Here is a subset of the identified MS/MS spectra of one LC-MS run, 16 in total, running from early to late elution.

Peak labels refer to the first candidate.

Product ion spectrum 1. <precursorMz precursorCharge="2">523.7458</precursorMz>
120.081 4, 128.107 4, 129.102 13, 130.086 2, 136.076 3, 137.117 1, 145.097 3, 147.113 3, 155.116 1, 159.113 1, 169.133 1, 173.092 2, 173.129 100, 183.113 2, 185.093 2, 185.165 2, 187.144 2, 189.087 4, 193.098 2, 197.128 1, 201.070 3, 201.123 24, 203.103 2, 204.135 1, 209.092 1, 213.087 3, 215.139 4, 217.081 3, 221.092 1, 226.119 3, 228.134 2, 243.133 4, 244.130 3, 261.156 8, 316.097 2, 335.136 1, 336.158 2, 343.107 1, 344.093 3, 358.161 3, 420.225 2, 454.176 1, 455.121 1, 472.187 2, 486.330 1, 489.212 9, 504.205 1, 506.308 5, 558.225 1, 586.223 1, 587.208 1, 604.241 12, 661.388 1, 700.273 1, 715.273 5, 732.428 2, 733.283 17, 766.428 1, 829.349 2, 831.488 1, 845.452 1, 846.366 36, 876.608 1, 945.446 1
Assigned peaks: a2 173.129, y6 846.366, b2 201.123, y5 733.283, y1-H2O 129.102, y4 604.241, y3 489.212, y2 261.156, y5-H2O 715.273, internal-IE-CO 215.139, internal-IE 243.133, internal-IED 358.161, y1 147.113, y2-NH3 244.130, internal-DC[+125.0477] 344.093, y6-NH3 829.349, y3-NH3 472.187, internal-DC[+125.0477]-CO 316.097, y1-NH3 130.086, b2-H2O 183.113, y4-H2O 586.223, y4-NH3 587.208, internal-C[+125.0477]N 343.107, y7 945.446
Top candidate: TVIEDC[+125.0477]NK - strong, 90%
Protein's organism: Homo sapiens

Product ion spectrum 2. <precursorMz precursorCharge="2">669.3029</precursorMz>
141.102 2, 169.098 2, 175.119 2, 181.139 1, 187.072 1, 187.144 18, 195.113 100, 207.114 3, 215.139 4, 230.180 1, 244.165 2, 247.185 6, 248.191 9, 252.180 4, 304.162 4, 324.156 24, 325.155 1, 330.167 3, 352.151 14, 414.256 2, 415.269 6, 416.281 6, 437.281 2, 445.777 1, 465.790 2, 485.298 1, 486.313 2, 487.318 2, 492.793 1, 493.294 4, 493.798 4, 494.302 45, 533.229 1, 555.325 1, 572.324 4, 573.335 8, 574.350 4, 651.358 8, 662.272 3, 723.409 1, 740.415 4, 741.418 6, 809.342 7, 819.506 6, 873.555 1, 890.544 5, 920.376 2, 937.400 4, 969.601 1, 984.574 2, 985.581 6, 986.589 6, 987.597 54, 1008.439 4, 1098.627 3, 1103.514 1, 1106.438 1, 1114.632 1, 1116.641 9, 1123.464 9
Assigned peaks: a2 187.144, y9 1123.464, y6 809.342, y8 1008.439, y2 304.162, b2 215.139, y7 937.400, b3 330.167, y5 662.272, y7-NH3 920.376, y1 175.119, y4 533.229, y9-NH3 1106.438
Top candidate: TLDAQFENDER - strong, 90%
Monoisotopic mass: 1336.5895 Da
Protein's organism: Homo sapiens

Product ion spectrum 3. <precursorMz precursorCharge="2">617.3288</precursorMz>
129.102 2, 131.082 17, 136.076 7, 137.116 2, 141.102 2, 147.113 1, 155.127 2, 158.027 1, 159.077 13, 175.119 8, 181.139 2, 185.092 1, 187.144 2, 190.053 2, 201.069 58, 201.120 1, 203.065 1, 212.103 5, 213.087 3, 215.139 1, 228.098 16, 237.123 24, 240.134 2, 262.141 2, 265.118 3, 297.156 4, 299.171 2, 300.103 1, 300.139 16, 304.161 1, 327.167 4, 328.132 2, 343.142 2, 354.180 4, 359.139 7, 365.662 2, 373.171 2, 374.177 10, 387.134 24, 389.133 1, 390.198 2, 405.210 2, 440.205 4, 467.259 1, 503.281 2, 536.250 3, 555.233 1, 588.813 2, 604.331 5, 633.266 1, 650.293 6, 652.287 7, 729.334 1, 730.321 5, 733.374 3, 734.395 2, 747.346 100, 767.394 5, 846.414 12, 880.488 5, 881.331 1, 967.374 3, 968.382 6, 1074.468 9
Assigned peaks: Imm-Y 136.076, y6 767.394, y5 604.331, y7 880.488, b2 354.180, y2 262.141, y3 390.198, y1-H2O 129.102, y4 503.281, y3-NH3 373.171, y1 147.113, b3 467.259
Top candidate: [Gln->pyro-Glu]-QK[GG]LYTLQDK - strong, 90%
Monoisotopic mass: 1232.6401 Da
Protein's organism: Homo sapiens

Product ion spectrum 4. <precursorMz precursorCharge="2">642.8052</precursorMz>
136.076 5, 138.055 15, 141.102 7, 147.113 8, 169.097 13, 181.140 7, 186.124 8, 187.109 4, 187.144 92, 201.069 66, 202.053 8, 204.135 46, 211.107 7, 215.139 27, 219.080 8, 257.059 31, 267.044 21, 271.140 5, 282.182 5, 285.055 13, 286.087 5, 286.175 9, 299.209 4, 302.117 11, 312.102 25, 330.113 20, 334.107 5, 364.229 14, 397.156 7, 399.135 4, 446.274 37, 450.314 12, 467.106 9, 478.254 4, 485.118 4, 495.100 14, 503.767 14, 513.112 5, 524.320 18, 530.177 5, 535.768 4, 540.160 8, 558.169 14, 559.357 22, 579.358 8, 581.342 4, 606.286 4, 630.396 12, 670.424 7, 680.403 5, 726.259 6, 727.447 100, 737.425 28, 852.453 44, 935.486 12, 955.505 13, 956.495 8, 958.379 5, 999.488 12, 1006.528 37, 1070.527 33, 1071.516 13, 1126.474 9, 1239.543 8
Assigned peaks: y6 727.447, a1 201.069, y2 204.135, y3 446.274, b2-H2O 312.102, y4 559.357, b2 330.113, internal-PALK[+114.0429] 524.320, y6 2+ 364.229, b3 558.169, y7 955.505, internal-PA 169.097, y5 630.396, a2 302.117, b3-H2O 540.160, y1 147.113, y2-H2O 186.124, internal-PA-CO 141.102, internal-C[+125.0477]PA 397.156, b5 726.259, a3 530.177, internal-PAL 282.182, internal-PALK[+114.0429]G 581.342, y7 2+ 478.254, y2-NH3 187.109
Top candidate: C[+125.0477]TC[+125.0477]PALK[+114.0429]GK - strong, 90%
Protein's organism: Homo sapiens

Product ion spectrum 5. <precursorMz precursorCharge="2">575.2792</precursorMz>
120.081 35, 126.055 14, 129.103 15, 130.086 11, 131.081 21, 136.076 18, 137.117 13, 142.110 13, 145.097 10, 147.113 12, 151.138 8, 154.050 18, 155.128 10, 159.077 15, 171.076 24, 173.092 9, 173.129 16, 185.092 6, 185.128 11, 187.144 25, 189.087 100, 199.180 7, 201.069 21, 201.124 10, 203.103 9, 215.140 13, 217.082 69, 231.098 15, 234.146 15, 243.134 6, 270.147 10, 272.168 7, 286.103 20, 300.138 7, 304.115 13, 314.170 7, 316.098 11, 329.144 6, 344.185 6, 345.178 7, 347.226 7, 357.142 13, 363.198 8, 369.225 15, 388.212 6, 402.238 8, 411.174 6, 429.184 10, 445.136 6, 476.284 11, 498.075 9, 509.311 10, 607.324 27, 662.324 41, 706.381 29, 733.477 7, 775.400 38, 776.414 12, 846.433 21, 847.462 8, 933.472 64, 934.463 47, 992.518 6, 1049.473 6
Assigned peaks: a2 189.087, b2 217.082, y8 933.472, y5 662.324, y6 775.400, y7 846.433, b3-H2O 286.103, y2 234.146, y1-H2O 129.103, b3 304.115, b4-H2O 357.142, y1 147.113, y1-NH3 130.086, internal-LSC[+125.0477] 429.184, y3 347.226, y6 2+ 388.212
Top candidate: SESALSC[+125.0477]LSK - strong, 90%
Protein's organism: Homo sapiens

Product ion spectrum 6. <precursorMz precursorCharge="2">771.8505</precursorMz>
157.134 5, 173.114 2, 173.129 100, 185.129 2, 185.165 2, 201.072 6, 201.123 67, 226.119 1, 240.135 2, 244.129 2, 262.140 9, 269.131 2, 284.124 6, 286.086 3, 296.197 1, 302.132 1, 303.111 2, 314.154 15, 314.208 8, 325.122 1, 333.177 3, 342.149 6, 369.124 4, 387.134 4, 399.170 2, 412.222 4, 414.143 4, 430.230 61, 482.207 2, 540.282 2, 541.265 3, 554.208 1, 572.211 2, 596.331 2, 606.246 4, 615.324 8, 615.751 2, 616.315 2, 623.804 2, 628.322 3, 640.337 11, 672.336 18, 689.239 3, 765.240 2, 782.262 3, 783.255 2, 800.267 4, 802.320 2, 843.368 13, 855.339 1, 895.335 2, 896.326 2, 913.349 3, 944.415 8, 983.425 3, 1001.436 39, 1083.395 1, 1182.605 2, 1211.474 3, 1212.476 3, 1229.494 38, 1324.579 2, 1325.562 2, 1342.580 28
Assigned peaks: a2 173.129, b2 201.123, y4 430.230, y9 1001.436, y10 1229.494, y11 1342.580, internal-LC[+125.0477]-CO 314.154, y7 843.368, y2 262.140, b3 314.208, y8 944.415, internal-LC[+125.0477] 342.149, internal-PAD 284.124, y4-H2O 412.222, y10-H2O 2+ 606.246, internal-C[+125.0477]GT 387.134, internal-C[+125.0477]GQ 414.143, internal-C[+125.0477]GT-H2O 369.124, y3 333.177, y10-NH3 1212.476, y9-H2O 983.425, y5-NH3 541.265, y10-H2O 1211.474, internal-C[+125.0477]G 286.086, y11-NH3 1325.562, y11-H2O 1324.579, y5-H2O 540.282, internal-LC[+125.0477]G 399.170, y2-H2O 244.129, internal-QP 226.119, b3-H2O 296.197
Top candidate: TVLC[+125.0477]GTC[+125.0477]GQPADK - strong, 90%
Protein's organism: Homo sapiens

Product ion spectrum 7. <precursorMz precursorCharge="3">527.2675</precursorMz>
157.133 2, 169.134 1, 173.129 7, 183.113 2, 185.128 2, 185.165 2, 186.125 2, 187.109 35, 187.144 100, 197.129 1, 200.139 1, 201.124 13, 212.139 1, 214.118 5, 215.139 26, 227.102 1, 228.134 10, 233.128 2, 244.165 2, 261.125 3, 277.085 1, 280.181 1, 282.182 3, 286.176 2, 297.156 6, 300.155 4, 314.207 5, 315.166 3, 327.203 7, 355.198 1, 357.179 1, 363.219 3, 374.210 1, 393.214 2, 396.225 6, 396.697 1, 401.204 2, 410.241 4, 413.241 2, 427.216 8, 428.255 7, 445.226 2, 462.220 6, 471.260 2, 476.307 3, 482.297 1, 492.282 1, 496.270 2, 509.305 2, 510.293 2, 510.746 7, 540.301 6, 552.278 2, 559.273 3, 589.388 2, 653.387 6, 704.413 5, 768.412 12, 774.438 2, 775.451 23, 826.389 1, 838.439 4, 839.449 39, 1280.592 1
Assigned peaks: y2 187.109, b8 2+ 510.746, b7 2+ 462.220, b9 2+ 559.273, y3-H2O 282.182, b6 826.389, b10 1280.592
Top candidate: MPEK[GG]EPPPPYLPA - strong, 90%
Monoisotopic mass: 1578.7752 Da
Protein's organism: Homo sapiens

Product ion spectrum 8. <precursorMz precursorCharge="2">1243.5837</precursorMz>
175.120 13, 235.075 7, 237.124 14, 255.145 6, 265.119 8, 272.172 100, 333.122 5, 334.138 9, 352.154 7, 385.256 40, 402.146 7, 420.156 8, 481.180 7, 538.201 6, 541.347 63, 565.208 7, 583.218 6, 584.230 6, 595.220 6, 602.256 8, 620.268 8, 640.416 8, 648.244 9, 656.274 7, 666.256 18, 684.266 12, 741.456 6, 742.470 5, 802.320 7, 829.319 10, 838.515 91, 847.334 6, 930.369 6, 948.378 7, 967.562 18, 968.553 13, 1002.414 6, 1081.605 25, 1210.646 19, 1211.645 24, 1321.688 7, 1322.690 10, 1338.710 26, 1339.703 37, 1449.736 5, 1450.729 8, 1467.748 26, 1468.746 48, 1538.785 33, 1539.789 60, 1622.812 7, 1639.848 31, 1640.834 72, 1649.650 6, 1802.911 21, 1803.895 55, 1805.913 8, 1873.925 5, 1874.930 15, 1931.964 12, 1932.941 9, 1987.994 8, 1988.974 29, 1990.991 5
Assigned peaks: y2 272.172, y8 838.515, y5 541.347, y14 iso1 1539.789, y3 385.256, y12 iso1 1339.703, y14 1538.785, y15 1639.848, y12 1338.710, y13 1467.748, y10 1081.605, y11 iso1 1211.645, y16 1802.911, y11 1210.646, b7-H2O 666.256, y9 967.562, a2 237.124, y1 175.120, b7 684.266, b8-H2O 829.319, y12-NH3 iso1 1322.690, b3-H2O 334.138, y6 640.416, b7-CH4SO 620.268, b2 265.119, y13-NH3 1450.729, y19 1987.994, y12-NH3 1321.688, internal-SM[Oxidation] 235.075, b3 352.154, b4-H2O 481.180, y15-NH3 1622.812, a7 656.274, b9 948.378, b5-H2O 538.201, y7 741.456, b9-H2O 930.369, b8 847.334, b6-H2O 595.220, y2-NH3 255.145, y17 1873.925, internal-M[Oxidation]GGA 333.122, y13-H2O 1449.736
Top candidate: TYSM[Oxidation]GGAYTAEQENEPTVGVIPR - very strong, 99%
Monoisotopic mass: 2485.1431 Da
Protein's organism: Homo sapiens

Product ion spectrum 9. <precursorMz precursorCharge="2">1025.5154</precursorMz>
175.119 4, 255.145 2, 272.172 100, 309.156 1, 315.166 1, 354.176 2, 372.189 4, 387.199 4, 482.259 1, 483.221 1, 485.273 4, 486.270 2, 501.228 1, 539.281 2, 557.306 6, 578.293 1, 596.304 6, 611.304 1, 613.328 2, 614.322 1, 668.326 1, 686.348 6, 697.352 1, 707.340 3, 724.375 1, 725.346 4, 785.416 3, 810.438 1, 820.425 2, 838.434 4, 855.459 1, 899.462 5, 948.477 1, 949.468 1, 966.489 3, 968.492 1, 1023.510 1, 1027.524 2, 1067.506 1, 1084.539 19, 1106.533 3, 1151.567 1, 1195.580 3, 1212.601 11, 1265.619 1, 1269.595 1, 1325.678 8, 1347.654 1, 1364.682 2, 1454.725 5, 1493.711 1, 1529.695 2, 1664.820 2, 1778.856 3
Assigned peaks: y2 272.172, y10 1084.539, y11 1212.601, y12 1325.678, y5 557.306, y6 686.348, b4 596.304, y13 1454.725, y8 899.462, b5 725.346, internal-EK[GG] 372.189, y1 175.119, b6 838.434, y3 387.199, internal-LEK[GG] 485.273, b7 966.489, b5-H2O 707.340, y7 785.416, y11-NH3 1195.580, b15 1778.856, y9 1027.524, internal-EK[GG]-H2O 354.176, internal-K[GG]ELQ 613.328, y4 486.270, b11 1364.682, b6-H2O 820.425, y2-NH3 255.145, b9 1151.567, b7-NH3 949.468, b4-H2O 578.293, a6 810.438, b11-NH3 1347.654, internal-EK[GG]E-H2O 483.221, b7-H2O 948.477, a5 697.352, y10-NH3 1067.506, b12 1493.711, internal-EK[GG]E 501.228, b8 1023.510, b10 1265.619
Top candidate: [Gln->pyro-Glu]-QLEK[GG]ELQGQNVEAVDPR - very strong, 99%
Monoisotopic mass: 2049.0127 Da
Protein's organism: Homo sapiens

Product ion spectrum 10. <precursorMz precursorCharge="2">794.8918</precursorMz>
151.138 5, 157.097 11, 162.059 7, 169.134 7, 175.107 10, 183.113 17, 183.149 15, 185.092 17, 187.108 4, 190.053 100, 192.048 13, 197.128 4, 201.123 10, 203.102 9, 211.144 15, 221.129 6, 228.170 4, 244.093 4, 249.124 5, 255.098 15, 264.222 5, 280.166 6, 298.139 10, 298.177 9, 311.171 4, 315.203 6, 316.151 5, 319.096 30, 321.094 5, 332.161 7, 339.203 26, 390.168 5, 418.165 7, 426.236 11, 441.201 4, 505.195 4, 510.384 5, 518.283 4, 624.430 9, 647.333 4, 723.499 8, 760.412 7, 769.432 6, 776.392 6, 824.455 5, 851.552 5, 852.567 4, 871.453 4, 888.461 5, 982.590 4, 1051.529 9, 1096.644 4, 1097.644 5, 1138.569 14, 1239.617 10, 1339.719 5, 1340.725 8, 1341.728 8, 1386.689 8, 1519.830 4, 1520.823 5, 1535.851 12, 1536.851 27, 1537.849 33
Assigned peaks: b2-H2O 185.092, y9 1138.569, y10 1239.617, a2 175.107, b2 203.102, y8 1051.529, y11 1386.689, y6 760.412, b3-H2O 332.161, y7 888.461, y5 647.333, y4 518.283, y7-NH3 871.453
Top candidate: TTFTSYQLEELEK - very strong, 99%
Monoisotopic mass: 1587.7668 Da
Protein's organism: Homo sapiens

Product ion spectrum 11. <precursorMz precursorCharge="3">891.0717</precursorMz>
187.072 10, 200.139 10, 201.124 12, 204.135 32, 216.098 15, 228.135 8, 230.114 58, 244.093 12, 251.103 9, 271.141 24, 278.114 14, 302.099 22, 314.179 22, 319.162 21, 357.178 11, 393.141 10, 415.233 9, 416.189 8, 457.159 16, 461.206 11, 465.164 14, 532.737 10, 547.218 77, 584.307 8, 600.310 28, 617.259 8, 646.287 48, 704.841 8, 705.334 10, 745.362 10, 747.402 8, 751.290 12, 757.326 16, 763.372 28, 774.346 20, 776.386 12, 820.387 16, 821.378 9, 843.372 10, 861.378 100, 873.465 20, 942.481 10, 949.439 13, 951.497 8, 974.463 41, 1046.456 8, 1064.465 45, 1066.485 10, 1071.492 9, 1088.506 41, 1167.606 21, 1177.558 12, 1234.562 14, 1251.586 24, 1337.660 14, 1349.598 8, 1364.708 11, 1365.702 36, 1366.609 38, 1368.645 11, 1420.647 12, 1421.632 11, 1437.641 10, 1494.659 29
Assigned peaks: y7 861.378, y4 547.218, y5 646.287, b10 1064.465, y8 974.463, y9 1088.506, y11 1366.609, y2 204.135, y13 1494.659, b7 763.372, b6 600.310, b2 314.179, internal-GED 302.099, y3 319.162, y6 774.346, y6-NH3 757.326, b8 820.387, internal-SQ 216.098, b12 1234.562, internal-YGED 465.164, internal-YN 278.114, b9 949.439, b14 1420.647, internal-GAD 244.093, b11 1177.558, internal-LS 201.124, internal-DLGA 357.178, internal-NL-CO 200.139, y12 1437.641, b10 2+ 532.737, internal-DYN 393.141, y7-H2O 843.372, internal-GE 187.072, b7-H2O 745.362, b3 415.233, y9-NH3 1071.492, b10-H2O 1046.456, internal-NL 228.135
Top candidate: AK[+114.0429]TGGAYGEDLGADYNLSQVC[+125.0477]DGK - strong, 90%
Protein's organism: Homo sapiens

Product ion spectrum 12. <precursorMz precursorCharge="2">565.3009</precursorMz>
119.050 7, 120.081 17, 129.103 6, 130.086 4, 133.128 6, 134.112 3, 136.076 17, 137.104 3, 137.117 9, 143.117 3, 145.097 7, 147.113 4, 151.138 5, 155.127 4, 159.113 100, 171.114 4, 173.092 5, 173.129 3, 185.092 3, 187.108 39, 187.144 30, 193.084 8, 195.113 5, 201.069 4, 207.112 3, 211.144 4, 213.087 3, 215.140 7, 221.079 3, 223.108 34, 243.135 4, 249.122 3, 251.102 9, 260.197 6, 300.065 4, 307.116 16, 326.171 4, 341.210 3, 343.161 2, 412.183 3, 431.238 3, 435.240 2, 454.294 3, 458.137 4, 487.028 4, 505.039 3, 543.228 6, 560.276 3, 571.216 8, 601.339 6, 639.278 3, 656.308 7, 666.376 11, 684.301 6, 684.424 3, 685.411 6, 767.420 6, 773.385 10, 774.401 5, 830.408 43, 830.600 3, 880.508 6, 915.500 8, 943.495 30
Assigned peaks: a2 159.113, y7 830.408, b2 187.108, y8 943.495, y6 773.385, y4 601.339, y1-H2O 129.103, y2 260.197, y1 147.113, y1-NH3 130.086, internal-GGDC[+125.0477] 458.137, internal-LG 171.114, internal-LG-CO 143.117, internal-LGGD 343.161
Top candidate: SVLGGDC[+125.0477]LLK - strong, 90%
Protein's organism: Homo sapiens

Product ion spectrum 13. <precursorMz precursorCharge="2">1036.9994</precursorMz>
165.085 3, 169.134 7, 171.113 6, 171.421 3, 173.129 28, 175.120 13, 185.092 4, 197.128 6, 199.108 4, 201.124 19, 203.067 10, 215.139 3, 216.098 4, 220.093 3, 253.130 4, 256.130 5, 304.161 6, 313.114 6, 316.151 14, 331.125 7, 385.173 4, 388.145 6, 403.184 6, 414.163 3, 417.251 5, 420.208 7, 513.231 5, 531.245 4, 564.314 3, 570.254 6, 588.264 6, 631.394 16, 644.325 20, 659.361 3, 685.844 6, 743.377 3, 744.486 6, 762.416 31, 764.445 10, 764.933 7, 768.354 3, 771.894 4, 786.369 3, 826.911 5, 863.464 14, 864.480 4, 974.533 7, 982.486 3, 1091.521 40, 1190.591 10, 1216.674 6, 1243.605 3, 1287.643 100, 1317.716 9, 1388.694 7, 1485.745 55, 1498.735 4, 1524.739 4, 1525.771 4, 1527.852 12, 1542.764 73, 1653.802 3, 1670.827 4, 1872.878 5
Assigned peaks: y10 1287.643, y13 1542.764, y12 1485.745, y8 1091.521, y6 762.416, a2 173.129, y10 2+ 644.325, b2 201.124, b3 316.151, y7 863.464, y1 175.120, internal-DS 203.067, y9 1190.591, y11 1388.694, internal-PV-CO 169.134, internal-DSQ 331.125, b6 588.264, internal-DSQ-H2O 313.114, y11-H2O 2+ 685.844, b4 403.184, internal-PV 197.128, internal-DSQG 388.145, internal-PT-CO 171.113, y2 304.161, b6-H2O 570.254, y14-H2O 2+ 826.911, y3 417.251, internal-GPT 256.130, y16 1872.878, b5-H2O 513.231, y14 1670.827, b4-H2O 385.173, internal-PT 199.108, b5 531.245, y13 2+ 771.894, internal-SQ 216.098, y4 564.314, y14-NH3 1653.802, b8 786.369, b10 982.486, b8-H2O 768.354, y12 2+ 743.377
Top candidate: TVDSQGPTPVC[+125.0477]TPTFLER - strong, 90%
Protein's organism: Homo sapiens

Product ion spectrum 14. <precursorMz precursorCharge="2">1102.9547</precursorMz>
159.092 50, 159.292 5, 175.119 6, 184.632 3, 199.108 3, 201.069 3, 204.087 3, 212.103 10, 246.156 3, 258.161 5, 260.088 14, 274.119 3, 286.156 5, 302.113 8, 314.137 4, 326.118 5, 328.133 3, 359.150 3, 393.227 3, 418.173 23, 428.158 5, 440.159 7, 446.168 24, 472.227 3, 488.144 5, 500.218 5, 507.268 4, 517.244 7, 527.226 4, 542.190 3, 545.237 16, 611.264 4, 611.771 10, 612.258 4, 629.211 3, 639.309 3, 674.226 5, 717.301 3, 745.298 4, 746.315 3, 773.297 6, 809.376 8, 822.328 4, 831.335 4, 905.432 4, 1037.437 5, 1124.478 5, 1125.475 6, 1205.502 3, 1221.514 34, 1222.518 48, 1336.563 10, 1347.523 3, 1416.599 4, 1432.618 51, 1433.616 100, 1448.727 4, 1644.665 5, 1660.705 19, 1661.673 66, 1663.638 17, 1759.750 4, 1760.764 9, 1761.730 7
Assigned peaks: y12 1432.618, Imm-W 159.092, y10 iso1 1222.518, y10 1221.514, b4 446.168, a4 418.173, b5 545.237, b3 260.088, y14 iso1 1760.764, y7 809.376, internal-C[+125.0477]PN 440.159, a5 517.244, y1 175.119, b6 773.297, y9 iso1 1125.475, b4-H2O 428.158, y8 1037.437, y9 1124.478, y14 1759.750, b5-H2O 527.226, y13-NH3 2+ 822.328, y4 507.268, y10 2+ 611.264, a6 745.298, y2 246.156, y3 393.227
Top candidate: SGDWVC[+125.0477]PNPSC[+125.0477]GNMNFAR - strong, 90%
Protein's organism: Homo sapiens

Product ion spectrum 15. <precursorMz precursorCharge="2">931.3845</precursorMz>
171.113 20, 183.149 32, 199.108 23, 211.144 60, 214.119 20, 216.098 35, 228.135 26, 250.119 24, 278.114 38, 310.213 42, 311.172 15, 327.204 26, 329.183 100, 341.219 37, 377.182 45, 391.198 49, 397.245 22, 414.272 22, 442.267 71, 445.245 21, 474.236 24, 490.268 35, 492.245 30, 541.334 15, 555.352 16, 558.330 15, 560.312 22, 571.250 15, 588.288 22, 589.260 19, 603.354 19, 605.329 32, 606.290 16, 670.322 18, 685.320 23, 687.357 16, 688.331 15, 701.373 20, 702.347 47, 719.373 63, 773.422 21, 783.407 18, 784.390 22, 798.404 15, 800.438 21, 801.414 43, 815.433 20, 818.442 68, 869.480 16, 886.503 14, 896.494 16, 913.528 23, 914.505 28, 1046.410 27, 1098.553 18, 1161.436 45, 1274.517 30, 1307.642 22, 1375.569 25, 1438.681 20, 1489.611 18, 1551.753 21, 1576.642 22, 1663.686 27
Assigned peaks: y8 1161.436, y9 1274.517, y13 1663.686, y7 1046.410, y10 1375.569, b2 199.108, y12 1576.642, a2 171.113, y11 1489.611
Top candidate: TPSSNTLDDYMSC[+125.0477]FR - strong, 90%
Protein's organism: Homo sapiens

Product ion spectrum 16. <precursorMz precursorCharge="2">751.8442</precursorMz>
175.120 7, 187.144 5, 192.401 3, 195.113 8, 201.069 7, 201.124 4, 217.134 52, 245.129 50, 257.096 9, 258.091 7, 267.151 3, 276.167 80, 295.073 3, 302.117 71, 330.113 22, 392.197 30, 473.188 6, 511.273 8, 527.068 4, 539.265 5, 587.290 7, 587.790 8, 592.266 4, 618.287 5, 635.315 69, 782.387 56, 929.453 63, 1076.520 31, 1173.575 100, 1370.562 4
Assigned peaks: y9 1173.575, y2 276.167, a2 302.117, y5 635.315, y7 929.453, y6 782.387, internal-PF-CO 217.134, internal-PF 245.129, y8 1076.520, internal-PFF 392.197, b2 330.113, y9 2+ iso1 587.790, y9 2+ 587.290, y1 175.120, internal-C[+125.0477]PF 473.188, internal-PFFF 539.265, y5-NH3 618.287
Top candidate: TC[+125.0477]PFFFPFDTR - strong, 90%
Protein's organism: Homo sapiens

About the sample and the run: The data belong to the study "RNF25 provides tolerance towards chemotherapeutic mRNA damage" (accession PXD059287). Origin (species): Homo sapiens. Conditions of this sample: strain: HAP1; material: cells; dose: 5 µM; time: 4 hours; extract: diGly (ubiquitin remnant) peptide enrichment. Proteolysis was carried out with trypsin. The spectra come from Q Exactive Plus, and fragmentation was by HCD.